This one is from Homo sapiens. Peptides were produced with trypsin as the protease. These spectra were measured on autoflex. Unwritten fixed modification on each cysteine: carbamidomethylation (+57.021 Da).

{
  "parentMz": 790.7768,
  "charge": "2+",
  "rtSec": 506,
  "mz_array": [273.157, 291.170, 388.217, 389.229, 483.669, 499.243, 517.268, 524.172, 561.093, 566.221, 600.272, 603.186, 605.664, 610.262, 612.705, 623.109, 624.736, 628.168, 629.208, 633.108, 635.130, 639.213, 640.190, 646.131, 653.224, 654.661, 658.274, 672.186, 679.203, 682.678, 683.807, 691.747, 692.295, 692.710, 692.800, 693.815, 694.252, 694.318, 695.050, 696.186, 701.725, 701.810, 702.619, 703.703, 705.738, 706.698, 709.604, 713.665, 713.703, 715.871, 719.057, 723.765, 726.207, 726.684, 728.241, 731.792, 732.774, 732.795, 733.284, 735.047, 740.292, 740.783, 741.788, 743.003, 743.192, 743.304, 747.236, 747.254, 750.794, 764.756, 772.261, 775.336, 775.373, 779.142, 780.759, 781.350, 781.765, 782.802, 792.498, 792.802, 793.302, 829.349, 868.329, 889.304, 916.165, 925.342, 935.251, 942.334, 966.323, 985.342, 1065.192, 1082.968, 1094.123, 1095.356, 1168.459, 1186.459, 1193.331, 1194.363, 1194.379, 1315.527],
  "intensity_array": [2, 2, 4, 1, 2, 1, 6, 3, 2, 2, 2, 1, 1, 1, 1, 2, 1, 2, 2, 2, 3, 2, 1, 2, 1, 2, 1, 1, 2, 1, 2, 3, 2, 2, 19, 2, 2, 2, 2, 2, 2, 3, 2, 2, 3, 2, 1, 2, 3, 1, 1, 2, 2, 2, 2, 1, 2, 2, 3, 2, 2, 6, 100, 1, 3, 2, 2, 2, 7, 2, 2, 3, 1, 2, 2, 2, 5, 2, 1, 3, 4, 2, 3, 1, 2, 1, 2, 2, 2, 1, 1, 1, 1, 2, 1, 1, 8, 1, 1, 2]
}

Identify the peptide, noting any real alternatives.
* RAS[Phospho]EDS[Phospho]EEEPSGK - 0.99

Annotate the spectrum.
p-H3PO4++ (741.79) | b9 (1193.33) | y5 (517.27) | p-H2O++ (781.77) | y4 (388.22) | y7 (775.34) | b9-H3PO4 (1095.36) | b8-H3PO4 (966.32) | b5 (639.21) | y3 (291.17) | b7 (935.25) | y8 (942.33) | b8-H3PO4++ (483.67) | y3-H2O (273.16) | y5-H2O (499.24)

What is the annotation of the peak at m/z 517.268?
Peak at m/z 517.268, assigned y5: the last 5 residues (EPSGK), charge 1+.

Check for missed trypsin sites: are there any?
Cleavage was missed after R1, for a total of 1.

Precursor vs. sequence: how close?
m/z calculated: 790.7793. Resulting error: -3.2 ppm.

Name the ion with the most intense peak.
The annotation at m/z 741.788 is p-H3PO4++, which stands for the whole peptide after loss of phosphoric acid.